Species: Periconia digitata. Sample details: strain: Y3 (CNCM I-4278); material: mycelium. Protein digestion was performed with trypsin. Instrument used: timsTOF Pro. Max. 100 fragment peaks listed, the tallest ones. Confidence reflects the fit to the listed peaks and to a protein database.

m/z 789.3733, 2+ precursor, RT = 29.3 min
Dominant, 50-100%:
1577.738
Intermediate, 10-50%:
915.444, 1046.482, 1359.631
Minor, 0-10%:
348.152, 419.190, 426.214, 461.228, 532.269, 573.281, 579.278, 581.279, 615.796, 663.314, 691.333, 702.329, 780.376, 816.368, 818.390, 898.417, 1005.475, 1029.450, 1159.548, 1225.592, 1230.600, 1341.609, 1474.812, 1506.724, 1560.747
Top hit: AFEALMVNEFHNR
Estimated confidence: very high, 99%
Alternative assignments: n/a
Formula: C70H104N20O20S
Monoisotopic mass: 1576.7456 Da
Precursor error: -8.6 ppm
Explained intensity: 94%
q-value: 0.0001
Protein: ABC transporter domain-containing protein (PDIGIT_LOCUS3732, A0A9W4U8C4)
Position in protein: 724-736
Organism: Periconia digitata
Cleavage: one end was not made by the enzyme
Identified fragments:
ion	m/z
b3	348.152
b4	419.190
y3	426.214
b5	532.269
y4	573.281
y10++	615.796
b6	663.314
y5	702.329
parent-H2O++	780.376
y6	816.368
y7-NH3	898.417
y7	915.444
b9	1005.475
y8-NH3	1029.450
y8	1046.482
y9	1159.548
y10	1230.600
y11-H2O	1341.609
y11	1359.631
y12	1506.724
parent	1577.738